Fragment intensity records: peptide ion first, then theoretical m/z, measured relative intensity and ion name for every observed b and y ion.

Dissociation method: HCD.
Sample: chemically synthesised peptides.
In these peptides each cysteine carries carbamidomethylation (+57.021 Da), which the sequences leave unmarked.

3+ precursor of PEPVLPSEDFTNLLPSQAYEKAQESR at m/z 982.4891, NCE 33
175.119	10.85 y1
227.103	41.99 b2
262.151	10.59 y2
324.155	12.81 b3
391.194	5.70 y3
423.224	29.79 b4
519.252	7.19 y4
536.308	26.20 b5
590.289	11.90 y5
605.297	3.19 y10++
633.361	2.73 b6
648.813	3.13 y11++
697.339	36.79 y12++
718.384	12.08 y6
753.881	6.11 y13++
847.427	7.21 y7
867.444	3.52 y15++
964.462	5.45 b9
991.503	4.27 y17++
1010.490	13.00 y8
1049.016	2.81 y18++
1081.527	12.05 y9
1111.531	3.11 b10
1157.053	5.51 y20++
1205.580	32.86 y21++
1209.586	4.93 y10
1262.122	4.47 y22++
1296.618	7.56 y11
1311.656	4.20 y23++
1326.621	8.02 b12
1360.182	6.10 y24++
1393.671	100.00 y12
1506.755	12.82 y13

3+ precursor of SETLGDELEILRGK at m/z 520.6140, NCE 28
147.113	0.92 y1
204.134	1.93 y2
217.082	34.72 b2
237.163	0.14 y4++
293.705	1.68 y5++
318.130	8.84 b3
358.227	1.09 y6++
360.235	3.61 y3
414.769	2.26 y7++
431.214	0.47 b4
473.319	7.52 y4
479.290	4.23 y8++
488.235	0.45 b5
536.803	4.07 y9++
565.314	54.15 y10++
586.404	9.14 y5
603.262	0.27 b6
621.856	33.47 y11++
672.380	100.00 y12++
707.365	0.82 b13++
715.446	10.36 y6
732.305	0.36 b7
736.901	3.64 y13++
828.530	3.53 y7
845.389	0.18 b8
957.573	1.77 y8
974.431	0.15 b9
1072.600	0.84 y9
1129.621	6.20 y10

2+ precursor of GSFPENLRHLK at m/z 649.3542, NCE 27
147.113	20.18 y1
260.197	8.51 y2
389.182	11.94 b4
503.793	100.00 y8++
519.759	7.71 b9++
576.301	28.34 b10++
577.327	22.41 y9++
780.484	6.51 y6
909.526	11.63 y7
1006.579	56.74 y8
1038.512	16.21 b9
1151.596	8.65 b10

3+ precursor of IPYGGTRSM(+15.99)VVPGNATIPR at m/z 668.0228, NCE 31
175.119	7.61 y1
211.144	13.84 b2
272.172	9.43 y2
413.233	32.50 y8++
486.303	6.10 y4
490.237	3.28 b9++
512.301	12.88 y10++
539.771	6.52 b10++
589.298	7.15 b6
589.305	7.15 b11++
728.405	12.57 y7
786.420	5.69 y15++
814.930	46.66 y16++
825.458	100.00 y8
896.462	63.92 y17++
944.989	30.20 y18++
1078.535	2.13 b10
1177.603	6.22 b11

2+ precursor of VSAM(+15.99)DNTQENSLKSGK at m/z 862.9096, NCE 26
204.134	27.69 y2
291.166	72.12 y3
419.261	32.42 y4
520.207	21.30 b5
733.420	12.45 y7
734.341	15.61 y13++
769.859	100.00 y14++
813.375	60.40 y15++
990.521	25.27 y9
1091.569	15.21 y10
1205.612	33.54 y11
1306.558	12.45 b12
1320.639	13.24 y12
1434.653	10.62 b13

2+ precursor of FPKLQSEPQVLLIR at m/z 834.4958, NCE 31
175.119	15.17 y1
245.128	24.28 b2
288.203	6.28 y2
373.223	41.97 b3
401.287	9.44 y3
419.779	1.67 y7++
486.307	48.07 b4
514.371	10.14 y4
528.280	1.26 b9++
577.814	2.07 b10++
591.846	0.92 y10++
613.440	4.19 y5
614.366	21.55 b5
634.356	1.59 b11++
648.388	1.37 y11++
690.898	0.47 b12++
701.398	6.90 b6
712.435	76.71 y12++
741.498	1.99 y6
760.962	79.83 y13++
830.441	23.75 b7
838.551	100.00 y7
967.594	21.80 y8
1054.625	73.05 y9
1154.620	3.29 b10
1182.684	80.86 y10
1267.704	2.80 b11
1295.768	68.70 y11
1380.789	2.32 b12
1423.863	25.56 y12
1493.873	2.55 b13
1520.916	1.49 y13

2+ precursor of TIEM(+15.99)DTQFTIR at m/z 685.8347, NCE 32
175.119	35.69 y1
215.139	62.01 b2
288.203	18.52 y2
344.182	19.89 b3
383.216	1.91 y6++
389.251	46.04 y3
491.217	2.22 b4
514.247	4.00 y8++
536.319	66.85 y4
578.769	5.24 y9++
635.311	1.96 y10++
664.378	47.05 y5
707.292	1.85 b6
765.425	69.04 y6
880.452	100.00 y7
1027.488	47.36 y8
1156.530	91.21 y9

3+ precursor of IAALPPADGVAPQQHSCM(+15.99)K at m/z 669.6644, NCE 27
147.113	0.85 y1
185.128	10.47 b2
256.166	24.72 b3
369.250	4.54 b4
771.345	7.98 y14++
819.872	100.00 y15++
876.414	3.85 y16++
911.932	6.43 y17++
947.451	2.89 y18++
1031.440	1.34 y8
1258.567	1.30 y11

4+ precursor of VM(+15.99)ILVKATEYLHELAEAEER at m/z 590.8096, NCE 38
175.119	39.18 y1
247.111	100.00 b2
304.162	50.59 y2
360.195	75.59 b3
433.204	7.82 y3
473.279	22.42 b4
504.241	42.65 y4
542.257	58.89 y9++
572.348	26.27 b5
633.284	41.82 y5
704.321	82.57 y6
795.376	20.36 y13++
817.405	87.35 y7
830.894	29.69 y14++
894.942	28.47 y15++
944.476	17.70 y16++
946.448	60.21 y8
1083.506	36.35 y9
1196.591	12.85 y10

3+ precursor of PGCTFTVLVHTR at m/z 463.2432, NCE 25
155.081	19.13 b2
175.119	11.98 y1
207.116	19.30 y3++
256.651	22.24 y4++
276.167	16.54 y2
313.193	40.48 y5++
315.112	11.82 b3
362.727	15.69 y6++
413.226	76.17 y3
416.160	10.85 b4
486.785	4.86 y8++
512.294	100.00 y4
537.309	14.22 y9++
556.781	5.08 b10++
563.228	11.21 b5
617.324	24.18 y10++
625.378	82.62 y5
645.835	42.16 y11++
664.276	27.64 b6
724.446	27.44 y6
763.344	26.49 b7
825.494	13.15 y7
876.428	11.76 b8
975.497	5.33 b9

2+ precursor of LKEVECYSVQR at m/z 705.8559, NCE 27
175.119	8.23 y1
242.186	40.80 b2
303.178	5.87 y2
371.229	26.95 b3
402.246	3.73 y3
470.297	11.58 b4
489.278	13.67 y4
585.266	1.38 y9++
599.340	9.24 b5
649.314	48.71 y10++
652.341	13.67 y5
759.371	4.28 b6
812.372	34.84 y6
922.434	4.04 b7
941.415	56.01 y7
1009.466	1.88 b8
1040.483	50.05 y8
1108.534	2.76 b9
1169.526	100.00 y9
1236.593	2.72 b10
1297.620	1.19 y10

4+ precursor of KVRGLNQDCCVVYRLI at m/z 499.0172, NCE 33
132.102	5.30 y1
228.171	1.25 b2
245.186	2.41 y2
277.692	0.83 b5++
282.679	1.30 y4++
304.507	3.27 b8+++
332.213	2.87 y5++
334.714	3.57 b6++
357.850	2.05 b9+++
398.743	11.39 b7++
401.287	12.66 y3
456.257	45.46 b8++
461.763	0.66 y7++
536.272	30.22 b9++
554.377	1.73 b5
564.350	89.84 y4
616.287	22.35 b10++
663.419	100.00 y5
665.821	6.71 b11++
668.420	3.47 b6
762.487	11.35 y6
796.479	1.90 b7
911.506	5.40 b8
922.518	1.13 y7
1071.536	0.81 b9